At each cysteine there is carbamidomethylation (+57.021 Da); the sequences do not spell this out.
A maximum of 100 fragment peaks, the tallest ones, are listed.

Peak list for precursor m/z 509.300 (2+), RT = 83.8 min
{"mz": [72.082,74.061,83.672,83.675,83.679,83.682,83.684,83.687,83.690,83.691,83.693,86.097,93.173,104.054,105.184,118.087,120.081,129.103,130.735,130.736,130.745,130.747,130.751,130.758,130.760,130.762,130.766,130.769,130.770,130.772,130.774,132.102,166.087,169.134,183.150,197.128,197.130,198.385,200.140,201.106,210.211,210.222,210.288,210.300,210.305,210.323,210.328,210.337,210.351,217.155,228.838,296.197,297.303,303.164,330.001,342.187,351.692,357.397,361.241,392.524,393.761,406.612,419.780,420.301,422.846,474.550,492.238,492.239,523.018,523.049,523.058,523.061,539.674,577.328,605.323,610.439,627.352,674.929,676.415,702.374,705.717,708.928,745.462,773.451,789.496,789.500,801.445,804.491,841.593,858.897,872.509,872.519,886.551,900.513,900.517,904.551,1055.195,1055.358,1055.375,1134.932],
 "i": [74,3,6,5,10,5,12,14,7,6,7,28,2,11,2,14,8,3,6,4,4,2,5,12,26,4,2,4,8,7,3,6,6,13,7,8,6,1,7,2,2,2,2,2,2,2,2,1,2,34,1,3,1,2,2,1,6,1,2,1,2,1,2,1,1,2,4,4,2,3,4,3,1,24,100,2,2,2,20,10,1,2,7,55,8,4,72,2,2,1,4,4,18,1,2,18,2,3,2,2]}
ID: RMFGIPVVV - 0.99
Chemical formula: C48H80N12O10S
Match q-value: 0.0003
Organism: Homo sapiens
Observed mass: 1016.585 Da
Peak annotations: imm V (72.082) | imm L/I (86.097) | imm M (104.054) | y1 (118.087) | imm F (120.081) | internal PV-CO (169.134) | internal PV (197.128) | y2 (217.155) | internal PVV (296.197) | b5 2+ (303.164) | b6 2+ (351.692) | b4 (492.239) | a5 (577.328) | b5 (605.323) | b6 (702.374) | a7 (773.451) | b7 (801.445) | a8 (872.519) | b8 (900.513)

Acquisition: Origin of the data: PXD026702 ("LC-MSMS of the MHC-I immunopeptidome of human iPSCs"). The sample comes from Homo sapiens. Protease treatment was omitted before the peptides were measured. Measurements were performed with Q Exactive HF as the instrument.